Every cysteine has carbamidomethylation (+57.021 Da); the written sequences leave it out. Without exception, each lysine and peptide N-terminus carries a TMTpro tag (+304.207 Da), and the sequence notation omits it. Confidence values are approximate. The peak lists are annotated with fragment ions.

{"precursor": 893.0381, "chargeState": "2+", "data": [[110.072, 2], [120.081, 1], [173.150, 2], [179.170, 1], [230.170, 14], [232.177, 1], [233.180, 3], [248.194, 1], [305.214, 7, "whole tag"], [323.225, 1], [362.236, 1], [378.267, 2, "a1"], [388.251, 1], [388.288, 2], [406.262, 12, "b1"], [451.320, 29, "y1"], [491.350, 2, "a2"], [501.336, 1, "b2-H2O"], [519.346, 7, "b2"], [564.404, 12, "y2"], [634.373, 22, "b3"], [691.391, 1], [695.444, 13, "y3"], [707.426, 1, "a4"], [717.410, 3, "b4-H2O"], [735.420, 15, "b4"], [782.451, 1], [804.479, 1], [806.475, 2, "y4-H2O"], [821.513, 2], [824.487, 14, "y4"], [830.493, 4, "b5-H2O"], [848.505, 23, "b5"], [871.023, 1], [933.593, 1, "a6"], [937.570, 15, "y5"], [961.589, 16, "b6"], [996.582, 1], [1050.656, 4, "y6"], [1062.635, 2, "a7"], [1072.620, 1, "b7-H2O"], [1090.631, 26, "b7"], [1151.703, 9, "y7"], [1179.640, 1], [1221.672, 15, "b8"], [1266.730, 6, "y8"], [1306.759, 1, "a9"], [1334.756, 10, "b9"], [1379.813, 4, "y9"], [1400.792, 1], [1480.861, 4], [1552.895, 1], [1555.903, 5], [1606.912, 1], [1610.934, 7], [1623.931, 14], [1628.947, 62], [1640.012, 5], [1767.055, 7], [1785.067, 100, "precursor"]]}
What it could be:
1. TIDTIIEMIK 99%
Mods: only the fixed ones
Elemental formula: C68[13C]14H143N13[15N]4O23S
Calculated mass: 1784.0615 Da
Bonds covered: 9 of 9
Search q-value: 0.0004
Source protein: Collagen alpha-1(VI) chain (COL6A1, A0A9F2R3C1)
Position in protein: 230-239
Precursor neutral mass: 1784.062 Da
Residues whose order the peaks leave open: none

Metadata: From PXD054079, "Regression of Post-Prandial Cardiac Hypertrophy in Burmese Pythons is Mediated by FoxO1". Organism(s): Python bivittatus. Sample conditions: material: heart ventricle tissue; mixed: pooled feeding timepoints (TMT multiplex). Protein digestion was performed with trypsin. These spectra were measured on Q Exactive HF-X. Fragment m/z values are singly charged equivalents where a charge could be assigned, and as recorded otherwise.